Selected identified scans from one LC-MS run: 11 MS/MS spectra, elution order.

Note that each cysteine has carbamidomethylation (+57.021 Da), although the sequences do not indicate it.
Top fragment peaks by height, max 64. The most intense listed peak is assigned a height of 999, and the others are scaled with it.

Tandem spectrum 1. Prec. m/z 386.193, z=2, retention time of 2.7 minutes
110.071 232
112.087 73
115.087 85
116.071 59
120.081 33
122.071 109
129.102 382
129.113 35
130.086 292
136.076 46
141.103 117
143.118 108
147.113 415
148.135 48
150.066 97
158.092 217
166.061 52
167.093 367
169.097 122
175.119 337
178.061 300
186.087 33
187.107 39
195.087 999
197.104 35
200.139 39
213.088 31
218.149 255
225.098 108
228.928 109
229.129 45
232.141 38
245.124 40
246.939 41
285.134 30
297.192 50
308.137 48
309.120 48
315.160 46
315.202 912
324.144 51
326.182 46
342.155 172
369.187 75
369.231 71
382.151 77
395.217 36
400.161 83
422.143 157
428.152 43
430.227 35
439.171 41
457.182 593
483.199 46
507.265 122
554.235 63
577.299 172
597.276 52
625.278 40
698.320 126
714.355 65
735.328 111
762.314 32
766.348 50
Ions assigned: 147.11 -> y1 +K | 218.15 -> y2 +A | 315.20 -> y3 +P | 430.23 -> y4 +D | 577.30 -> y5 +F | 714.36 -> y6 +H | 195.09 -> b2 +GH | 342.16 -> b3 +F | 457.18 -> b4 +D | 554.24 -> b5 +P | 625.28 -> b6 +A | 129.10 -> y1-18 | 130.09 -> y1-17 | 200.14 -> y2-18 | 297.19 -> y3-18 | 324.14 -> b3-18 | 439.17 -> b4-18 | 167.09 -> a2 | 597.28 -> a6 | 141.10 -> int(PA-28) | 169.10 -> int(PA) | 213.09 -> int(DP) | 285.13 -> int(HF) | 400.16 -> int(HFD) | 110.07 -> immonium H | 120.08 -> immonium F
Proposed sequence: GHFDPAK (confident, 99%)
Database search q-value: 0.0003 | Order not shown by the fragments: none

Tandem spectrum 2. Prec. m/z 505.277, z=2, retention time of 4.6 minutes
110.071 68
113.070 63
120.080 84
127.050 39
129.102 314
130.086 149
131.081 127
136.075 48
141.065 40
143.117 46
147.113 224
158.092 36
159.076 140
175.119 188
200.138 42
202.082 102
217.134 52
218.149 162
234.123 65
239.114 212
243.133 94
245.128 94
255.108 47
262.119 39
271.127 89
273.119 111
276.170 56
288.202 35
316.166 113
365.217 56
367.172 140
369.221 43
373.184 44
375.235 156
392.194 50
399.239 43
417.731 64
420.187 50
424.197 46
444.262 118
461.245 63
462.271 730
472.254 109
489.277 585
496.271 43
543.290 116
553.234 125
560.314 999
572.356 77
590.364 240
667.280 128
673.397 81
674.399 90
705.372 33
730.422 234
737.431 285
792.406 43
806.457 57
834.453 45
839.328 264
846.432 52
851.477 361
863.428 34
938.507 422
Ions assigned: 147.11 -> y1 +K | 218.15 -> y2 +A | 365.22 -> y3 +F | 462.27 -> y4 +P | 590.36 -> y5 +K | 737.43 -> y6 +F | 369.22 -> y6^2 | 851.48 -> y7 +N | 938.51 -> y8 +S | 159.08 -> b2 +AS | 273.12 -> b3 +N | 420.19 -> b4 +F | 792.41 -> b7 +KPF | 129.10 -> y1-18 | 130.09 -> y1-17 | 200.14 -> y2-18 | 444.26 -> y4-18 | 834.45 -> y7-17 | 417.73 -> y7-17^2 | 461.25 -> y8-17^2 | 141.07 -> b2-18 | 255.11 -> b3-18 | 131.08 -> a2 | 392.19 -> a4 | 496.27 -> p-18^2 | 202.08 -> int(SN) | 217.13 -> int(PF-28) | 234.12 -> int(NF-28) | 245.13 -> int(PF) | 262.12 -> int(NF) | 276.17 -> int(FK) | 316.17 -> int(PFA) | 120.08 -> immonium F
Proposed sequence: ASNFKPFAK (confident, 99%)
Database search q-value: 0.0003 | Order not shown by the fragments: none

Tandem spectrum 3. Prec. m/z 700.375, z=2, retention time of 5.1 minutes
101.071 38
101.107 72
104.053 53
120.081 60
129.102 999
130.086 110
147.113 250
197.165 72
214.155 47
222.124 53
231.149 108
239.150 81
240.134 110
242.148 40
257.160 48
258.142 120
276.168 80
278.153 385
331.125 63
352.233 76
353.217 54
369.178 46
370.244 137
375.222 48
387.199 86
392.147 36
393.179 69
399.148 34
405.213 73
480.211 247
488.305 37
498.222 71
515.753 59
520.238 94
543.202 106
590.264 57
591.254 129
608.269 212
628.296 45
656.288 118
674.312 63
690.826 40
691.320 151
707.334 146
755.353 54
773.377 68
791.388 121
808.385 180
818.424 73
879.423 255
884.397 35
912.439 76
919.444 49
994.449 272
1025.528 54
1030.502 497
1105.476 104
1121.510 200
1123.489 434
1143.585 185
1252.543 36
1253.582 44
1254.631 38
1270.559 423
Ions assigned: 147.11 -> y1 +K | 375.22 -> y3 +VE | 488.31 -> y4 +I | 818.42 -> y7 +SNE | 1030.50 -> y9 +PD | 515.75 -> y9^2 | 1143.59 -> y10 +L | 257.16 -> b2 +KQ | 370.24 -> b3 +L | 912.44 -> b8 | 1025.53 -> b9 +I | 129.10 -> y1-18 | 130.09 -> y1-17 | 258.14 -> y2-18 | 239.15 -> b2-18 | 240.13 -> b2-17 | 352.23 -> b3-18 | 353.22 -> b3-17 | 101.11 -> a1 | 331.13 -> int(SNE) | 543.20 -> int(PDSNE) | 656.29 -> int(PDSNEI) | 101.07 -> immonium Q
Proposed sequence: KQLPDSNEIVEK (confident, 99%)
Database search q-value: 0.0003 | Order not shown by the fragments: K1-Q2, P4-D5, S6-E8, V10-E11

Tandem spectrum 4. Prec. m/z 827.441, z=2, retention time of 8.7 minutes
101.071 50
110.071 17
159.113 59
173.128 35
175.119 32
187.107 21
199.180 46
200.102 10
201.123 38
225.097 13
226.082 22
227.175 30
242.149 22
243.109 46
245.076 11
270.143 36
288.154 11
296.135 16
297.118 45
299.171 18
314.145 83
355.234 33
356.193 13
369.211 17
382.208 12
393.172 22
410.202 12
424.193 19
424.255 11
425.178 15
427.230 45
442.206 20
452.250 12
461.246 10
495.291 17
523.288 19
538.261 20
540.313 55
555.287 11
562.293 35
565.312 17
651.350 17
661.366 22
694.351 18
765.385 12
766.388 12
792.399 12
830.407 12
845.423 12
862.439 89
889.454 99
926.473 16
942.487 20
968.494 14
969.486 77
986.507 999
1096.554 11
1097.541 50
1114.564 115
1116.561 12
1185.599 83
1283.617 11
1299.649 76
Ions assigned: 175.12 -> y1 +R | 461.25 -> y4 +NTA | 562.29 -> y5 +T | 661.37 -> y6 +V | 792.40 -> y7 +M | 889.45 -> y8 +P | 986.51 -> y9 +P | 1114.56 -> y10 +Q | 1185.60 -> y11 +A | 1299.65 -> y12 +N | 227.18 -> b2 +LL | 355.23 -> b3 +Q | 540.31 -> b5 +NA | 968.49 -> y9-18 | 969.49 -> y9-17 | 1096.55 -> y10-18 | 1097.54 -> y10-17 | 452.25 -> b4-17 | 523.29 -> b5-17 | 651.35 -> b6-17 | 199.18 -> a2 | 173.13 -> int(VT-28) | 200.10 -> int(AQ) | 201.12 -> int(VT) | 242.15 -> int(LQ) | 243.11 -> int(QN) | 314.15 -> int(QNA) | 356.19 -> int(LQN) | 427.23 -> int(LQNA) | 442.21 -> int(QNAQ) | 101.07 -> immonium Q
Proposed sequence: LLQNAQPPMVTNTAR (confident, 99%)
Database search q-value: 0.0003 | Order not shown by the fragments: N12-A14

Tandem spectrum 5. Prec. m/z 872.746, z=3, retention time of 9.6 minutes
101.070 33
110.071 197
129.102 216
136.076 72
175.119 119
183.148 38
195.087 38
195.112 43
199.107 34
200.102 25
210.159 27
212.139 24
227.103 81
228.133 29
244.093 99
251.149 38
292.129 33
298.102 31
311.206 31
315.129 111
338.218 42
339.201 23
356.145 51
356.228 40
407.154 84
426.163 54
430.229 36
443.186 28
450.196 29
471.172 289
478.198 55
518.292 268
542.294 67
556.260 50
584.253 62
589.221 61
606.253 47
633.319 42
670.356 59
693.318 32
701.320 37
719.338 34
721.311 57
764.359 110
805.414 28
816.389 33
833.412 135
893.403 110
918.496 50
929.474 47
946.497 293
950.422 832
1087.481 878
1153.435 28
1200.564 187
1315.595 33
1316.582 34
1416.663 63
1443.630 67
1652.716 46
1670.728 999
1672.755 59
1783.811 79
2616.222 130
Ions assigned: 175.12 -> y1 +R | 518.29 -> y4 +TIE | 633.32 -> y5 +D | 764.36 -> y6 +M | 893.40 -> y7 +E | 950.42 -> y8 +G | 1087.48 -> y9 +H | 1200.56 -> y10 +I | 1315.60 -> y11 +D | 1670.73 -> y14 +PEE | 1783.81 -> y15 +I | 356.23 -> b3 +KVQ | 542.29 -> b5 +AD | 670.36 -> b6 +Q | 833.41 -> b7 +Y | 946.50 -> b8 +I | 1416.66 -> b12 | 1652.72 -> y14-18 | 210.16 -> b2-18 | 338.22 -> b3-18 | 339.20 -> b3-17 | 816.39 -> b7-17 | 929.47 -> b8-17 | 805.41 -> a7 | 918.50 -> a8 | 2616.22 -> p | 195.09 -> int(HG) | 199.11 -> int(PE-28) | 200.10 -> int(QA) | 227.10 -> int(PE) | 228.13 -> int(VQ) | 244.09 -> int(DQ) | 251.15 -> int(IH) | 292.13 -> int(QY) | 315.13 -> int(QAD) | 356.15 -> int(PEE) | 407.15 -> int(DQY) | 443.19 -> int(QADQ) | 471.17 -> int(PEED) | 584.25 -> int(PEEDI) | 721.31 -> int(PEEDIH) | 101.07 -> immonium Q | 110.07 -> immonium H | 136.08 -> immonium Y
Proposed sequence: KVQADQYIPEEDIHGEMDTIER (confident, 99%)
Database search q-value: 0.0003 | Order not shown by the fragments: K1-Q3, A4-D5, P9-E11, T19-E21

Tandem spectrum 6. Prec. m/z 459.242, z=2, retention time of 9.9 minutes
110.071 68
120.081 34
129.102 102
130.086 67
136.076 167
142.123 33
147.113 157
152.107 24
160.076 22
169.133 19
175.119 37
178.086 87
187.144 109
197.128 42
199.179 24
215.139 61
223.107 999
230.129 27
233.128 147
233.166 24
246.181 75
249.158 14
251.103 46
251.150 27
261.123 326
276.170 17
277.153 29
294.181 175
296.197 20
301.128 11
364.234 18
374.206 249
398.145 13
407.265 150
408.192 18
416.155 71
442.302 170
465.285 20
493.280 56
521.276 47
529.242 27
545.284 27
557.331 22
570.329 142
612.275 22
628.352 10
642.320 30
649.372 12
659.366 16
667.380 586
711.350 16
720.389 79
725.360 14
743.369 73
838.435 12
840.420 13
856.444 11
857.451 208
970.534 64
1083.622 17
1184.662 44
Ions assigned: 147.11 -> y1 +K | 294.18 -> y2 +F | 407.27 -> y3 +L | 570.33 -> y4 +Y | 667.38 -> y5 +P | 251.10 -> b2 +SY | 129.10 -> y1-18 | 130.09 -> y1-17 | 276.17 -> y2-18 | 277.15 -> y2-17 | 223.11 -> a2 | 233.13 -> int(YP-28) | 261.12 -> int(YP) | 374.21 -> int(PYL) | 521.28 -> int(PYLF) | 120.08 -> immonium F | 136.08 -> immonium Y
Proposed sequence: SYPYLFK (confident, 98%)
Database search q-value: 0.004 | Order not shown by the fragments: S1-Y2

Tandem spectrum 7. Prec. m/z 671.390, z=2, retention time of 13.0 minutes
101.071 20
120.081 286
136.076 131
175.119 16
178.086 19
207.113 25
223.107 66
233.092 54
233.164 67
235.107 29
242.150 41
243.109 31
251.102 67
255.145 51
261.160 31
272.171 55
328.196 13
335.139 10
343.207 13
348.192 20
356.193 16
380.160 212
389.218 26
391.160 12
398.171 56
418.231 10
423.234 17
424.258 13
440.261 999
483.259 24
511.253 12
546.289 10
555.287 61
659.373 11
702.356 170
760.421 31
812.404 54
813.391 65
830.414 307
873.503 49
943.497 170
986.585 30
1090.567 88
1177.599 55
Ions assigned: 418.23 -> y4 | 546.29 -> y5 +Q | 659.37 -> y6 +L | 760.42 -> y7 +T | 873.50 -> y8 +L | 986.59 -> y9 +L | 243.11 -> b3 +GAN | 356.19 -> b4 +L | 101.07 -> a2 | 328.20 -> a4
Proposed sequence: GANLLLTLQGDVK (probable, 90%)
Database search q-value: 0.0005 | Order not shown by the fragments: G1-N3, G10-K13

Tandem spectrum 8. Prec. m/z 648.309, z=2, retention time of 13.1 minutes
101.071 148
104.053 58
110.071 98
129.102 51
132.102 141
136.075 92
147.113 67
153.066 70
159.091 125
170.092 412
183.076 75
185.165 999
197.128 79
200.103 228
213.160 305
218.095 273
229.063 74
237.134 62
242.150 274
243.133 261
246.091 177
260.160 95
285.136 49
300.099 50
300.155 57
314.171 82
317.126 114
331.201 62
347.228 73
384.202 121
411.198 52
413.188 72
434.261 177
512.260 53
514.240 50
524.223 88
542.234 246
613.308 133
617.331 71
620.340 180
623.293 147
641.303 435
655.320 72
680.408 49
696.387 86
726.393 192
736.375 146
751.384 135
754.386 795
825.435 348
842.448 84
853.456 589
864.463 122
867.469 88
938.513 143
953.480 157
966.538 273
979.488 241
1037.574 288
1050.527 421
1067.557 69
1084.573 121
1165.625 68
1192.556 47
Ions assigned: 147.11 -> y1 +K | 347.23 -> y3 +TV | 434.26 -> y4 +S | 620.34 -> y5 +W | 751.38 -> y6 +M | 864.46 -> y7 +L | 979.49 -> y8 +D | 1050.53 -> y9 +A | 246.09 -> b2 +NM | 317.13 -> b3 +A | 129.10 -> y1-18 | 229.06 -> b2-17 | 300.10 -> b3-17 | 218.10 -> a2 | 300.16 -> int(ADL) | 104.05 -> immonium M | 159.09 -> immonium W
Proposed sequence: NMADLMWSTVK (confident, 99%)
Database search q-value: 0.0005 | Order not shown by the fragments: N1-M2, T9-V10

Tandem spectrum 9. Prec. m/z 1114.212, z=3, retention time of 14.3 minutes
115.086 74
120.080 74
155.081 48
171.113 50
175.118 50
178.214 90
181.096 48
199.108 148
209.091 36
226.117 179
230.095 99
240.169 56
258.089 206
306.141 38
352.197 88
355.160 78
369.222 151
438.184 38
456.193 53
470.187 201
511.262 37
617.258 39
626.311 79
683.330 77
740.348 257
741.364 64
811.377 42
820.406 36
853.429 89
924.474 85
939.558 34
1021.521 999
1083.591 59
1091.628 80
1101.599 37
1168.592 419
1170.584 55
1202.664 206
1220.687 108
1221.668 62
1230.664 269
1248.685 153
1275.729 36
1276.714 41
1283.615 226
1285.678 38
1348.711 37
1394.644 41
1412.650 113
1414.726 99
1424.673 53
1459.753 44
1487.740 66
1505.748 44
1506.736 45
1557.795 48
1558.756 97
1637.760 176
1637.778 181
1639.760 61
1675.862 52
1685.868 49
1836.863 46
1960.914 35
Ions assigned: 175.12 -> y1 +R | 369.22 -> y3 +PP | 626.31 -> y5 +PC | 683.33 -> y6 +G | 740.35 -> y7 +G | 853.43 -> y8 +L | 924.47 -> y9 +A | 1021.52 -> y10 +P | 511.26 -> y10^2 | 1168.59 -> y11 +F | 1283.62 -> y12 +D | 1412.65 -> y13 +E | 1637.78 -> y15 +PQ | 1101.60 -> b11 | 1248.69 -> b12 +F | 1505.75 -> b14 +PC | 352.20 -> y3-17 | 1394.64 -> y13-18 | 209.09 -> b2-18 | 306.14 -> b3-18 | 1083.59 -> b11-18 | 1230.66 -> b12-18 | 1487.74 -> b14-18 | 1685.87 -> b16-18 | 199.11 -> a2 | 155.08 -> int(PG) | 171.11 -> int(GL) | 226.12 -> int(PQ) | 230.10 -> int(PC-28) | 258.09 -> int(PC) | 355.16 -> int(PQE) | 470.19 -> int(PQED) | 617.26 -> int(PQEDF) | 120.08 -> immonium F
Proposed sequence: EPPGLPRPLGSFPCPTPQEDFPALGGPCPPR (confident, 99%)
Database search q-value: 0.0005 | Order not shown by the fragments: E1-S11, P13-C14, P15-T16, P17-Q18, P27-C28

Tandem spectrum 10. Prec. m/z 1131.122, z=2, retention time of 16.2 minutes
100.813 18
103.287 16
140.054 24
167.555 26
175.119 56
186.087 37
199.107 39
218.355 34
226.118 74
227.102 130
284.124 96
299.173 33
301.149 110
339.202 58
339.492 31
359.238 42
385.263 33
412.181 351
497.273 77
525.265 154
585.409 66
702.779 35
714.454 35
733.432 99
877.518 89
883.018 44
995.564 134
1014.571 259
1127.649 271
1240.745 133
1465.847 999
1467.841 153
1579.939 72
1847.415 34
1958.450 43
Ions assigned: 175.12 -> y1 +R | 359.24 -> y3 +AI | 585.41 -> y5 +LL | 714.45 -> y6 +E | 877.52 -> y7 +Y | 1014.57 -> y8 +H | 1127.65 -> y9 +L | 1240.75 -> y10 +I | 1465.85 -> y12 +PQ | 733.43 -> y12^2 | 995.56 -> y17^2 | 186.09 -> int(GQ) | 199.11 -> int(PE-28) | 226.12 -> int(PQ) | 227.10 -> int(PE) | 284.12 -> int(PEG) | 299.17 -> int(GQL) | 339.20 -> int(QLP) | 412.18 -> int(PEGQ) | 525.27 -> int(PEGQL)
Proposed sequence: DGVPEGQLPQILHYELLAIR (confident, 99%)
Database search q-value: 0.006 | Order not shown by the fragments: D1-V3, P4-L8, P9-Q10, A18-I19

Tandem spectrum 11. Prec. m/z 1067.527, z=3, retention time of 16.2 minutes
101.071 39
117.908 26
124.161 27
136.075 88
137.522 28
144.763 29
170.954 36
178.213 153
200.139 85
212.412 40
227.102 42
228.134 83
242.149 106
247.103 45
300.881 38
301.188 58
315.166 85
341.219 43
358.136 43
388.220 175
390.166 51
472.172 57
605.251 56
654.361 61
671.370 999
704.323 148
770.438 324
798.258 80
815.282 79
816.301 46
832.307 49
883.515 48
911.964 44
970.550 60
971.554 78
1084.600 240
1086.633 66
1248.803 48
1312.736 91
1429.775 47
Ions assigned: 301.19 -> y3 +GPK | 388.22 -> y4 +S | 671.37 -> y7 +PSV | 770.44 -> y8 +V | 883.52 -> y9 +I | 970.55 -> y10 +S | 1084.60 -> y11 +N | 358.14 -> b3 +NDQ | 472.17 -> b4 +N | 832.31 -> b8 | 815.28 -> b8-17 | 200.14 -> int(QV-28) | 227.10 -> int(EP) | 228.13 -> int(QV) | 242.15 -> int(IQ) | 315.17 -> int(SQV) | 341.22 -> int(QVI) | 390.17 -> int(PEY) | 605.25 -> int(PEYSQ) | 704.32 -> int(PEYSQV) | 101.07 -> immonium Q | 136.08 -> immonium Y
Proposed sequence: NDQNSSGEPEYSQVIQINLNSIVPSVSGPK (probable, 90%)
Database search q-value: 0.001 | Order not shown by the fragments: N1-Q3, S5-E8, P9-L19, P24-V26, G28-K30

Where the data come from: Sample details: material: cells. The proteins were cleaved with trypsin. Spectra from Orbitrap Fusion Lumos.